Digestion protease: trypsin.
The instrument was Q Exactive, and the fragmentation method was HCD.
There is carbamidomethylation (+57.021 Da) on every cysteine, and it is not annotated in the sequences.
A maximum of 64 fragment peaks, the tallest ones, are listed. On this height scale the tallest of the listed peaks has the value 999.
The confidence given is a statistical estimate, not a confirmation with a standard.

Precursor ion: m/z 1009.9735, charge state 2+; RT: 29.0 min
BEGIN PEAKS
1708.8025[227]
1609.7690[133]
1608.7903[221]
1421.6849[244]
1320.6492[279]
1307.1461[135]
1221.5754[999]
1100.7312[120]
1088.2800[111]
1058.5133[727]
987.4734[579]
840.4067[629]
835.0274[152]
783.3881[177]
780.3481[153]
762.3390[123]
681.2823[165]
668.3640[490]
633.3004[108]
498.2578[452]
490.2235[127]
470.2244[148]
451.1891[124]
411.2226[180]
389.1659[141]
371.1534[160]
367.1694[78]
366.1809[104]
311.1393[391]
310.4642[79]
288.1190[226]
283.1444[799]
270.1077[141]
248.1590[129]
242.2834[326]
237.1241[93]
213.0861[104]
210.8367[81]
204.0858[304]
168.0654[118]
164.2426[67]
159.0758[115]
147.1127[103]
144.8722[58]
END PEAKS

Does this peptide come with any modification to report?
No, none.

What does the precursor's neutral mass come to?
(m/z − 1.00728) × 2 = 2017.932 Da.

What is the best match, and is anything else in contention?
FYTGETVYAFGDGLSYTK [secure]

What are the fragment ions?
147.1127 -> y1, 159.0758 -> int. TG, 248.1590 -> y2, 270.1077 -> int. TGE-18, 283.1444 -> a2, 288.1190 -> int. TGE, 311.1393 -> b2, 389.1659 -> int. TGET, 411.2226 -> y3, 451.1891 -> b4-18, 498.2578 -> y4, 668.3640 -> y6, 681.2823 -> b6-18, 780.3481 -> b7-18, 783.3881 -> y7, 840.4067 -> y8, 987.4734 -> y9, 1058.5133 -> y10, 1221.5754 -> y11, 1320.6492 -> y12, 1421.6849 -> y13, 1708.8025 -> y16

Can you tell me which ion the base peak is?
The peak at m/z 1221.5754 is y11: the last 11 residues (YAFGDGLSYTK), charge 1+.

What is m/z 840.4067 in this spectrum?
What appears at m/z 840.4067 is y8, namely the last 8 residues (GDGLSYTK), charge 1+.